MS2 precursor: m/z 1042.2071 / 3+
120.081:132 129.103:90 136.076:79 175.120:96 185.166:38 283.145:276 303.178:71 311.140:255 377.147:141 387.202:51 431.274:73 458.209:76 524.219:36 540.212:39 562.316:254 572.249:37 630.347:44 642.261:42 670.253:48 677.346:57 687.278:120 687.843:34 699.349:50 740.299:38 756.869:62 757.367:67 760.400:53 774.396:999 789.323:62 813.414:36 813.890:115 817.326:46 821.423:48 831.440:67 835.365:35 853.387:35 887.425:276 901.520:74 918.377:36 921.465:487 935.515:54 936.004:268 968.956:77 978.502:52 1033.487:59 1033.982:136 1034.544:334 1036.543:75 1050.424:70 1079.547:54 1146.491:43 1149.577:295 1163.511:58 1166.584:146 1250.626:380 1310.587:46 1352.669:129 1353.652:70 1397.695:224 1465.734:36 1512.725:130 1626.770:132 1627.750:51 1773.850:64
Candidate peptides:
1. KTVSDVTGISEEQLATLWSTFASTGKPDR	very likely, 90%
Modifications: none | Formula: C136H218N36O48 | Precursor error: +8.7 ppm | Bonds covered: 11 of 28 | Protein: Formate dehydrogenase, alpha subunit, selenocysteine-containing (fdnG-2, Q728X0) | Residues: 368-396 | Taxon: Nitratidesulfovibrio vulgaris | Stretches of unproven order: K1-V6, T7-Q13, L14-T16, S23-K26, P27-D28
Fragment ions:
  120.081 immonium F
  175.120 y1
  387.202 y3
  630.347 b6
  687.843 b13++
  760.400 y7
  813.414 y8-H2O
  821.423 b16-H2O++
  831.440 y8
  978.502 y9
  1036.543 prec-NH3+++
  1079.547 y10
  1166.584 y11
  1352.669 y12
  1465.734 y13
Probably co-isolated: FYFNDFTDLFPDMKQR (2+, m/z 1042.49): y2 303.178, b2 311.140, y3 431.274, b3 458.209, y4 562.316, b4 572.249, y5 677.346, b5 687.278, y6 774.396, y7 921.465, y8 1034.544, b8 1050.424, y9 1149.577, b9 1163.511, y10 1250.626, y11 1397.695, y12 1512.725, y13 1626.770

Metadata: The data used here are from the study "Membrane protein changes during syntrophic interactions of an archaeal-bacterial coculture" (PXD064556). Species listed for the study: Nitratidesulfovibrio vulgaris str. Hildenborough and Methanococcus maripaludis S2. The sample: material: whole cells; medium: CCMA medium, anaerobic, 37 °C; time: stationary phase. The peptides come from proteins digested with trypsin. Acquired on Orbitrap Exploris 480 with HCD.